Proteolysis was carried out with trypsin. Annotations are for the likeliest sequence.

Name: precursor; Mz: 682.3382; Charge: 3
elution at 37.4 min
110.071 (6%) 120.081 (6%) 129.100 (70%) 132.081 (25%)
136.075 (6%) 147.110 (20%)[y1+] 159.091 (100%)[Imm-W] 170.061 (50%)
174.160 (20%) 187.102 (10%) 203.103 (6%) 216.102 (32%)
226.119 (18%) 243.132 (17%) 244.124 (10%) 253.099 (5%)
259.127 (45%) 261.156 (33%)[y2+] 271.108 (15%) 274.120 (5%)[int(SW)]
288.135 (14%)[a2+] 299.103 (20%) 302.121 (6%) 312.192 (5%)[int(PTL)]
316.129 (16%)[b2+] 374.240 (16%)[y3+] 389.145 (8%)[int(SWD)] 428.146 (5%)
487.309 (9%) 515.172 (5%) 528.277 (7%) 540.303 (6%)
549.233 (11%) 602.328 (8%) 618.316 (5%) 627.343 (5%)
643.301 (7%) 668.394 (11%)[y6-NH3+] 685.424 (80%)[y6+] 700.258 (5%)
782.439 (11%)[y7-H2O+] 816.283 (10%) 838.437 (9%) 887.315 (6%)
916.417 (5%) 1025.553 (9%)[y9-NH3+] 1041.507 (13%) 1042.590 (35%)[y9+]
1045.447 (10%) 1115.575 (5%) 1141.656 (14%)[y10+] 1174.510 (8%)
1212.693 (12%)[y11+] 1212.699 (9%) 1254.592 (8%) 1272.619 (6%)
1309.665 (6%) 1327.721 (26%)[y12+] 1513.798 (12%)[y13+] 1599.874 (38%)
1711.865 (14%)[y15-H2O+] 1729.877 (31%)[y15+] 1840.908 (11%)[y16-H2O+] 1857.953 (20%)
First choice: WEESWDAVNKDPTLLNK - confident
Modifications: none
Monoisotopic mass: 2043.9902 Da
Mass error: +1.3 ppm
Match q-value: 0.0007
Measured neutral mass: 2043.993 Da
Order not fixed by the main ion series: W1-E2, E3-S4, N9-D11, P12-L14